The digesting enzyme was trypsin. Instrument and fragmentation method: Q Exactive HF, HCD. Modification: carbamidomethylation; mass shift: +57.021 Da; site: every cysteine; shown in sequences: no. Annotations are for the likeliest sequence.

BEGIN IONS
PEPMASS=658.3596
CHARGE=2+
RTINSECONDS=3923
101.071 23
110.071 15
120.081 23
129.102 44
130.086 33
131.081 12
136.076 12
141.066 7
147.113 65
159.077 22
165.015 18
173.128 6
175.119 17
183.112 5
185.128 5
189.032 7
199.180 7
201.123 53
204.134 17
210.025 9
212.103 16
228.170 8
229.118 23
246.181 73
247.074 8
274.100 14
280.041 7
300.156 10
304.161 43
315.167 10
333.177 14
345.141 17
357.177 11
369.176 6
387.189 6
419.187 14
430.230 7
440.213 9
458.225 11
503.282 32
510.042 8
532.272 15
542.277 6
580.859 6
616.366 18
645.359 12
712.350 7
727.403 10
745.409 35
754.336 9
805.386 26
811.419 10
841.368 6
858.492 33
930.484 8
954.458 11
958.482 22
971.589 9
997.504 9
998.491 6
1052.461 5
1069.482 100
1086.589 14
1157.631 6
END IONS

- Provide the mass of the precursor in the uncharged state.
  Take the m/z, subtract 1.00728, multiply what remains by 2, and you get 1314.705 Da.

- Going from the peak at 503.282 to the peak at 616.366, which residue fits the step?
  The match is leucine or isoleucine (L/I): gap 113.084, residue mass 113.084.

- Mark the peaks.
  y1 +K at 147.113, y2 +G at 204.134, y3 +E at 333.177, y5 +GL at 503.282, y6 +I at 616.366, y7 +E at 745.409, y8 +I at 858.492, y11 +ADL at 1157.631, b2 +AS at 159.077, b4 +AD at 345.141, b5 +L at 458.225, y1-H2O at 129.102, y1-NH3 at 130.086, y3-H2O at 315.167, y7-H2O at 727.403, b2-H2O at 141.066, b3-H2O at 212.103, b5-H2O at 440.213, a2 at 131.081, a5 at 430.230, ADL internal at 300.156, GLEG internal at 357.177, SADL internal at 387.189

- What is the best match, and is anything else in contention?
  ASADLIEIGLEGK (prob. 99%)

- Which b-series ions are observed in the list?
  b2, b4 and b5.

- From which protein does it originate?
  Apolipoprotein B-100 (APOB, P04114), residues 683 to 695.